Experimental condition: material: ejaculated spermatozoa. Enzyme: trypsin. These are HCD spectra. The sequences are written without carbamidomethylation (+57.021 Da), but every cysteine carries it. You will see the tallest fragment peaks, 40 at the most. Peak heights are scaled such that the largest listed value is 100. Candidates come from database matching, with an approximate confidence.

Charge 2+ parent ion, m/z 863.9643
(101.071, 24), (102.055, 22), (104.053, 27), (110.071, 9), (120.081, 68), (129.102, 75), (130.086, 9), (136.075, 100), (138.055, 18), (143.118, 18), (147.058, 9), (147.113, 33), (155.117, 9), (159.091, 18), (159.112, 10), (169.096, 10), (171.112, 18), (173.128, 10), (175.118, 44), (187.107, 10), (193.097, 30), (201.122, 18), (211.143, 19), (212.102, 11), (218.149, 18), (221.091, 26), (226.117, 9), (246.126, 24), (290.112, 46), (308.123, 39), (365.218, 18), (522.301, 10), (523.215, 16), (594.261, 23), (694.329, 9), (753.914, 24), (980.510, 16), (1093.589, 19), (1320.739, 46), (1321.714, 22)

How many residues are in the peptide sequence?
Peptide length = 16 residues.

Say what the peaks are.
imm. Q = 101.071, imm. E = 102.055, imm. M = 104.053, imm. F = 120.081, y1-H2O = 129.102, y1-NH3 = 130.086, imm. Y = 136.075, int(GL-CO) = 143.118, y1 = 147.113, int(SV-CO) = 159.112, int(SV-H2O) = 169.096, int(GL) = 171.112, int(SV) = 187.107, a2 = 193.097, y2-NH3 = 201.122, y2 = 218.149, b2 = 221.091, b3-H2O = 290.112, b3 = 308.123, y3 = 365.218, y14 2+ = 753.914, y8 = 980.510, y9 = 1093.589, y12 = 1320.739

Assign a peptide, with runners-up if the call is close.
GYSVGGLLQEVMKFAK - firm

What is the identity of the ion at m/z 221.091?
What appears at m/z 221.091 is b2, namely the first 2 residues (GY), charge 1+.

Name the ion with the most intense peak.
The peak at m/z 136.075 is imm. Y: the immonium ion of tyrosine.

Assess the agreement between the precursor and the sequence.
Since the calculated m/z is 863.9635, the error works out to +1.0 ppm.